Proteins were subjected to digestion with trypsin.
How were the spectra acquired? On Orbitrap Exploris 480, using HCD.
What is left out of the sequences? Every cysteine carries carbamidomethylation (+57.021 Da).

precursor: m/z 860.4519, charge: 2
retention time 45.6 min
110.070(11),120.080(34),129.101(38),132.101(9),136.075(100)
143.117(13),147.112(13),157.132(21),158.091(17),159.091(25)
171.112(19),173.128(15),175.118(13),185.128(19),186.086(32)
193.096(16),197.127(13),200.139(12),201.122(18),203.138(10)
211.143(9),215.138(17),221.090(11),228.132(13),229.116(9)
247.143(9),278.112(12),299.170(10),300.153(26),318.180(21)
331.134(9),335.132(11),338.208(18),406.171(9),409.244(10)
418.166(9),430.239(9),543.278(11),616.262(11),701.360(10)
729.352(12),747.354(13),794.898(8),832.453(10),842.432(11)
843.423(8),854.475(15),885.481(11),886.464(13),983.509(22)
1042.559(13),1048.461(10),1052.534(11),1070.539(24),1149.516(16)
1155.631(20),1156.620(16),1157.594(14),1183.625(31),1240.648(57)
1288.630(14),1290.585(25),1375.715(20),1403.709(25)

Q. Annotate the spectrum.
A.
132.101 → y1+
203.138 → y2+
185.128 → b2+
300.153 → b3+
854.475 → b8+
983.509 → b9+
1070.539 → b10+
1183.625 → b11+
1240.648 → b12+
1403.709 → b13+
794.898 → b15++
299.170 → y3-H2O+
1052.534 → b10-H2O+
157.132 → a2+
1155.631 → a11+
1375.715 → a13+
335.132 → internal-GYN
406.171 → internal-GYNA
136.075 → imm(Y)

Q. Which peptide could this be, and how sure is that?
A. LADIGRVEESLGYNAI
P(correct): 99%

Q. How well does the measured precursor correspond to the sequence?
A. +3.1 ppm, based on a calculated m/z of 860.4492.